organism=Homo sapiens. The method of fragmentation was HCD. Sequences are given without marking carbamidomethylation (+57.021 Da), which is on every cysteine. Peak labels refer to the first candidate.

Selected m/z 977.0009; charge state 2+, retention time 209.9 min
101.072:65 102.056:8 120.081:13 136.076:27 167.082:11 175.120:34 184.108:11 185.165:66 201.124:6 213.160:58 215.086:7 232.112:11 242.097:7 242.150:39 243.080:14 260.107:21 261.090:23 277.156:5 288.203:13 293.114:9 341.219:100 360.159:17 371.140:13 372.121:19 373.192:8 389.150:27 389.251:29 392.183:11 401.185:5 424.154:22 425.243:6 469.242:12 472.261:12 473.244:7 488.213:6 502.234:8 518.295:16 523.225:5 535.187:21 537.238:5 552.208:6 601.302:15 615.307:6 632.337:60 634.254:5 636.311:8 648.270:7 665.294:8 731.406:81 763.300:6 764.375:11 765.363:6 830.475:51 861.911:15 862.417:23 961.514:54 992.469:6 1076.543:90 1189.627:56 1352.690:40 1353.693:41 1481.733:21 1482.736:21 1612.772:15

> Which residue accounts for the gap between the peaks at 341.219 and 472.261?
The gap is 131.042, which matches methionine (M), residue mass 131.040.

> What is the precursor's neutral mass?
A neutral mass of 1951.987 Da follows from (m/z − 1.00728) × 2.

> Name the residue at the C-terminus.
Arginine, R.

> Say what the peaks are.
175.12	y1 +R
288.20	y2 +L
389.25	y3 +T
518.30	y4 +E
632.34	y5 +N
731.41	y6 +V
830.48	y7 +V
961.51	y8 +M
1076.54	y9 +D
1189.63	y10 +L
1352.69	y11 +Y
1481.73	y12 +E
1612.77	y13 +M
213.16	b2 +VL
341.22	b3 +Q
472.26	b4 +M
601.30	b5 +E
992.47	b8 +YLD
615.31	y5-NH3
861.91	y14-H2O(2+)
185.17	a2
232.11	int. QM-CO
242.15	int. LQ
243.08	int. ME-H2O
260.11	int. QM
261.09	int. ME
277.16	int. YL
293.11	int. EY
360.16	int. LDM
371.14	int. QME-H2O
373.19	int. LQM
389.15	int. QME
392.18	int. YLD
424.15	int. MEY
502.23	int. LQME
523.23	int. YLDM
537.24	int. MEYL
101.07	Imm-Q
102.06	Imm-E
136.08	Imm-Y
862.42	y14-H2O(2+) iso1
1353.69	y11 iso1
1482.74	y12 iso1

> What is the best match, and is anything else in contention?
VLQMEYLDMVVNETLR [99%]

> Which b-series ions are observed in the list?
b2, b3, b4, b5 and b8.